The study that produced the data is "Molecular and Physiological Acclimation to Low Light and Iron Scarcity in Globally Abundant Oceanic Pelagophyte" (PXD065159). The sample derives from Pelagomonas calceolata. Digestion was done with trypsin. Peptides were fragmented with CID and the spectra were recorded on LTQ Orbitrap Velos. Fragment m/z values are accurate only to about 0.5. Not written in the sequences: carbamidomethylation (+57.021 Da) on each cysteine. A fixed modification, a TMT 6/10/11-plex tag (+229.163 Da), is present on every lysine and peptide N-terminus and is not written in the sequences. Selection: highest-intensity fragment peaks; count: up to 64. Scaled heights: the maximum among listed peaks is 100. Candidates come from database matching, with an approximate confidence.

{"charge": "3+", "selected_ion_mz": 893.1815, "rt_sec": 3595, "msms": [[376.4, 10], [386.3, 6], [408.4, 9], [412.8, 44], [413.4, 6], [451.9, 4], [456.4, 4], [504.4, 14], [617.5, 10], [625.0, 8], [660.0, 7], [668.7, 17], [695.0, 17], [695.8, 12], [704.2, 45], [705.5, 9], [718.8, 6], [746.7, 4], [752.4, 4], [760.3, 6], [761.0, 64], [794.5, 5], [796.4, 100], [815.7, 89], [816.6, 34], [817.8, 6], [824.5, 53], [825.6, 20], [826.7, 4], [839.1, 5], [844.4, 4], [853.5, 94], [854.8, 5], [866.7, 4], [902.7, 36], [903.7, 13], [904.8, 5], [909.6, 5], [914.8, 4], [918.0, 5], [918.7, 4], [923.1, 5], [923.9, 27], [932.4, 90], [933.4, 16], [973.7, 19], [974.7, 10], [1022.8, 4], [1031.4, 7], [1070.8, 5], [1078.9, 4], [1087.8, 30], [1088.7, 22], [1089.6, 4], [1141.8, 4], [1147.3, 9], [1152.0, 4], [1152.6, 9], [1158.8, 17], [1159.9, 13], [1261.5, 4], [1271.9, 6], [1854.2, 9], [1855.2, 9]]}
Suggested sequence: RPPEDPLTLSALANASPTLQK - 99%
Mods: only the fixed ones
Molecular formula: C113[13C]8H203N29[15N]2O36
Calculated monoisotopic mass: 2676.5216 Da
Precursor mass error: +0.4 ppm
Matched intensity: 70%
Order not fixed by the main ion series: P2-D5, P6-L9
Explained peaks: 376.4 is y_1; 386.3 is b_1; 408.4 is y_5++; 412.8 is b_5++; 451.9 is y_6++; 504.4 is y_2; 617.5 is y_3; 625.0 is b_9++; 668.7 is b_10++; 695.0 is b_11-H2O++; 704.2 is b_11++; 718.8 is y_4; 796.4 is b_13++; 815.7 is y_5; 816.6 is y_5 isotope; 824.5 is b_5; 825.6 is b_5 isotope; 902.7 is y_6; 903.7 is y_6 isotope; 918.7 is y_16-H2O++; 932.4 is b_16++; 973.7 is y_7; 974.7 is y_7 isotope; 1031.4 is b_18++; 1070.8 is y_8-NH3; 1078.9 is b_19-H2O++; 1087.8 is y_8; 1088.7 is y_8 isotope; 1141.8 is y_9-NH3; 1152.0 is b_20++; 1158.8 is y_9; 1159.9 is y_9 isotope; 1271.9 is y_10; 1854.2 is y_16; 1855.2 is y_16 isotope